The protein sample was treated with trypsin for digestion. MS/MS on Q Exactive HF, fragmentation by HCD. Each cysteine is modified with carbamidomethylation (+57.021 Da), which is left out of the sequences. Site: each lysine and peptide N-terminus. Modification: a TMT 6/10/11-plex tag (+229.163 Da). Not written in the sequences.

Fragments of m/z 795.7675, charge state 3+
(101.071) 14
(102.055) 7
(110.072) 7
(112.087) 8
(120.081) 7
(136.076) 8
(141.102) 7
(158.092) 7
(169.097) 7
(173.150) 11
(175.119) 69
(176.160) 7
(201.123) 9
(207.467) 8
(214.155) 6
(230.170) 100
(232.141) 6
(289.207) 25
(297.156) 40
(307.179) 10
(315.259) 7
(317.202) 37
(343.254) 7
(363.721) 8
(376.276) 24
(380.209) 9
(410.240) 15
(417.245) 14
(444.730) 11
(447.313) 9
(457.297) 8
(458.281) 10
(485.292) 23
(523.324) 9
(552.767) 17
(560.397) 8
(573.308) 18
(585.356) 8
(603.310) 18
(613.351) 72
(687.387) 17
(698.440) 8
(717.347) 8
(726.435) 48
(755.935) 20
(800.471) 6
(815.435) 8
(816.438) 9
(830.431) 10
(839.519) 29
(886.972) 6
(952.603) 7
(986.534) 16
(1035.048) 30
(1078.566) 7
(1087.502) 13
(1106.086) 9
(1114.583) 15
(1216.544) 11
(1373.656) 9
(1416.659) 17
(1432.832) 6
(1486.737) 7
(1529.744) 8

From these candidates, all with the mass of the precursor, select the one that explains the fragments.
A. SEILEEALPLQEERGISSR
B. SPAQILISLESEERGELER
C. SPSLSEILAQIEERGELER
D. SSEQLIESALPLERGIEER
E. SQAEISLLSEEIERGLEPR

B, sequence SPAQILISLESEERGELER. Matched b and y ion counts: 4 for A, 17 for B, 10 for C, 7 for D and 4 for E.

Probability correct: 0.99
Marked peaks:
y1: 175.12
y3: 417.25
y5: 603.31
y6^2: 380.21
y7^2: 444.73
y9^2: 552.77
y12^2: 717.35
y14^2: 830.43
y15^2: 886.97
y18^2: 1035.05
b1: 317.20
b3: 485.29
b4: 613.35
b5: 726.44
b6: 839.52
b7: 952.60
b18^2: 1106.09
y1-NH3: 158.09
y9-NH3: 1087.50
y10-NH3: 1216.54
y12-NH3: 1416.66
y13-NH3: 1529.74
a1: 289.21
a3: 457.30
a4: 585.36
a5: 698.44
int PA-CO: 141.10
int PA: 169.10
int IS: 201.12
int PAQ: 297.16
int PAQI: 410.24
int PAQIL: 523.32
imm(Q): 101.07
imm(E): 102.06
imm(R-NH3): 112.09
cleaved tag: 230.17